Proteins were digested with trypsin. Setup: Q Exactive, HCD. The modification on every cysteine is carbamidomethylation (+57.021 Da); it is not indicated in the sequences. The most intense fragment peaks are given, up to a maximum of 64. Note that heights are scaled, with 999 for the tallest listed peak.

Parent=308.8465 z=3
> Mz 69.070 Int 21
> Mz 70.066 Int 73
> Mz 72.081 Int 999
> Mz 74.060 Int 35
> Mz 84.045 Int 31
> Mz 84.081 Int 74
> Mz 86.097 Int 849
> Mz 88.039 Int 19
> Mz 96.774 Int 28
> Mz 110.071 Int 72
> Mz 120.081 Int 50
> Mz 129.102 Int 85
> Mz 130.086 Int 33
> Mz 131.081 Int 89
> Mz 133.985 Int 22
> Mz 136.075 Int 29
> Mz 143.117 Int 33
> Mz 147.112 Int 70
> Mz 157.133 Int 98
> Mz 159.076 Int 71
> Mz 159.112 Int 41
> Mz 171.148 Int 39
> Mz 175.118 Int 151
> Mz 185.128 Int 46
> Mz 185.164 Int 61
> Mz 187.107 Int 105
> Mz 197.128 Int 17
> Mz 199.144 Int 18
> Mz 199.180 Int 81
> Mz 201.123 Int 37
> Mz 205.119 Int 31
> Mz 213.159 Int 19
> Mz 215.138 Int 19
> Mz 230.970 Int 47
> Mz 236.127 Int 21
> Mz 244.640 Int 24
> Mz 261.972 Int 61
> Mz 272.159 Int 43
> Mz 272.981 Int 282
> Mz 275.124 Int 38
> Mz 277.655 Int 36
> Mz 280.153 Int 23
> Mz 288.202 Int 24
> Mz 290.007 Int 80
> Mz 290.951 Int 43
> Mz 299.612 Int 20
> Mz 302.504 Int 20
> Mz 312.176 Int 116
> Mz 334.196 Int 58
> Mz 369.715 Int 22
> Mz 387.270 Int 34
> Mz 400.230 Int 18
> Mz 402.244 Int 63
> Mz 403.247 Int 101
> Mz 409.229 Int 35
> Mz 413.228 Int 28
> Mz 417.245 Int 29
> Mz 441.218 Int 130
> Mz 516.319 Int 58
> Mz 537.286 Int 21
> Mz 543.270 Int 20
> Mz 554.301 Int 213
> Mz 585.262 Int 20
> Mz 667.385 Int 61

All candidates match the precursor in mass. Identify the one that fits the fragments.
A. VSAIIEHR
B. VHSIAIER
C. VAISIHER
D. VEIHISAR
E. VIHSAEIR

The peptide is VSAIIEHR (A).

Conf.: almost certain
Fragment matches:
175.118	y1
312.176	y2
441.218	y3
554.301	y4
277.655	y4++
667.385	y5
334.196	y5++
369.715	y6++
413.228	y7++
187.107	b2
159.112	a2
131.081	int(SA-CO)
157.133	int(AI-CO)
159.076	int(SA)
185.128	int(AI)
272.159	int(SAI)
72.081	immonium V
84.045	immonium E-H2O
86.097	immonium L/I
110.071	immonium H